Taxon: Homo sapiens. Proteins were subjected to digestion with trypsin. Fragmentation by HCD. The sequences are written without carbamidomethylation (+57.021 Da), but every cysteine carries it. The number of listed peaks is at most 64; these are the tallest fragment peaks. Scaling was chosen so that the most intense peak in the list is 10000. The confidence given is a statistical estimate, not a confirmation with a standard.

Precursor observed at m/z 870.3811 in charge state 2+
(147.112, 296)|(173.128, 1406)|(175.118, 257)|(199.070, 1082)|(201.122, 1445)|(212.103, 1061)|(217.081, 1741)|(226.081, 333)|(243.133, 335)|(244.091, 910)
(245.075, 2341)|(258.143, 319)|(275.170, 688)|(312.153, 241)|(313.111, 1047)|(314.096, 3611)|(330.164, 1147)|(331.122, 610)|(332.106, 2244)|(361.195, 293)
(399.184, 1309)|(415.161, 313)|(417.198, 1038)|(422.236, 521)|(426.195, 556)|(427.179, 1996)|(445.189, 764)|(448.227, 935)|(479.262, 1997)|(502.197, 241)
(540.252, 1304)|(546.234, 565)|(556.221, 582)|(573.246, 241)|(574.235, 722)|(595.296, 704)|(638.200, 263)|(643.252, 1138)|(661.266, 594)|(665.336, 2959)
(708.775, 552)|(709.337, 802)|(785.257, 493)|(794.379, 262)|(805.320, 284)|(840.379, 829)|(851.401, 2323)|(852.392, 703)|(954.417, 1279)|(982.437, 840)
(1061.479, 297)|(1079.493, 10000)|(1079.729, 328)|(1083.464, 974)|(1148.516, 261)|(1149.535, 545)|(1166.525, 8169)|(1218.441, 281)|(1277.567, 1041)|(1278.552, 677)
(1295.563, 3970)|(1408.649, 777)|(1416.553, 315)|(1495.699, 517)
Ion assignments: 147.112 (y1+), 173.128 (internal SL-CO), 201.122 (internal SL), 217.081 (a2+), 243.133 (internal LE), 245.075 (b2+), 258.143 (y2-NH3+), 275.170 (y2+), 312.153 (internal ESL-H2O), 314.096 (b3-H2O+), 330.164 (internal ESL), 332.106 (b3+), 415.161 (internal PMGE), 417.198 (y7-H2O++), 422.236 (y3+), 427.179 (b4-H2O+), 445.189 (b4+), 479.262 (y4+), 540.252 (y9++), 546.234 (a5+), 556.221 (b5-H2O+), 574.235 (b5+), 643.252 (b6-H2O+), 661.266 (b6+), 665.336 (y5+), 794.379 (y6+), 851.401 (y7+), 982.437 (y8+), 1061.479 (y9-H2O+), 1079.493 (y9+), 1148.516 (y10-H2O+), 1166.525 (y10+), 1277.567 (y11-H2O+), 1278.552 (y11-NH3+), 1295.563 (y11+), 1408.649 (y12+)
Interpretation: N(deam)ESLESPMGEWGFQK - 99%
Precursor mass error: -1.8 ppm
Share of listed intensity explained: 77%
Bond coverage: 13 of 14
Protein: Starch-binding domain-containing protein 1 (STBD1, O95210)
Residues: 143-157
Species: Homo sapiens
Measured neutral mass: 1738.748 Da
Order taken from the database: N1-E2